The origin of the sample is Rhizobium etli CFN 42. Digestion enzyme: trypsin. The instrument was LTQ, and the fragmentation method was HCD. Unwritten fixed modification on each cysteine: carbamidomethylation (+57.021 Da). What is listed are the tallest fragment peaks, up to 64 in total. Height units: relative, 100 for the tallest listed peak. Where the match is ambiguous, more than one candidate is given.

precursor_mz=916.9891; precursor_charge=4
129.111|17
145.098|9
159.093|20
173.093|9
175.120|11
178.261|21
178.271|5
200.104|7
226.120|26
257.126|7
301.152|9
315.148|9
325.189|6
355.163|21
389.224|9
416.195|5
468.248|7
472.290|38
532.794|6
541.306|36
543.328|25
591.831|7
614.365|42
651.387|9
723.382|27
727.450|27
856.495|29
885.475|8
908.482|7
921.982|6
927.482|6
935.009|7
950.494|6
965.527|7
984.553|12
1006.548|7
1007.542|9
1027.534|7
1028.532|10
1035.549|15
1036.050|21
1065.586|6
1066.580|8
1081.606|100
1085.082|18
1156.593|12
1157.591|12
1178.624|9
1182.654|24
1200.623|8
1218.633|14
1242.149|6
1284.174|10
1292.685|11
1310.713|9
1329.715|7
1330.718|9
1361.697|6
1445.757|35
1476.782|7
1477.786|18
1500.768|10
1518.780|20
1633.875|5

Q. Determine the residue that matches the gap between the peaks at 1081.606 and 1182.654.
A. Gap 101.048: threonine (T), residue mass 101.048.

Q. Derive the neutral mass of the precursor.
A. Neutral mass = 4 × (m/z − 1.00728) = 3663.927 Da.

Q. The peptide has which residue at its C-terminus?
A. Arginine (R).

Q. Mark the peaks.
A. 175.120 [y1] | 472.290 [y4] | 543.328 [y5] | 614.365 [y6] | 727.450 [y7] | 856.495 [y8] | 984.553 [y9] | 1081.606 [y10] | 541.306 [y10(2+)] | 1182.654 [y11] | 591.831 [y11(2+)] | 1310.713 [y12] | 173.093 [b2] | 301.152 [b3] | 1518.780 [b14] | 921.982 [b17(2+)] | 950.494 [b18(2+)] | 1035.549 [b20(2+)] | 1085.082 [b21(2+)] | 1242.149 [b23(2+)] | 1292.685 [b24(2+)] | 532.794 [y10-NH3(2+)] | 1065.586 [y20-NH3(2+)] | 1500.768 [b14-H2O] | 1284.174 [b24-NH3(2+)] | 145.098 [a2] | 200.104 [int(AQ)] | 226.120 [int(QP)] | 315.148 [int(WQ)] | 325.189 [int(PQV)] | 355.163 [int(PQE)] | 416.195 [int(WQT)] | 468.248 [int(PQEI)] | 159.093 [imm W] | 1036.050 [b20(2+)+i]

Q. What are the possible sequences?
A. TAQPIITFHDGHSIPQVGLGVWQTPQEIAAPTVR
Posterior probability: 99%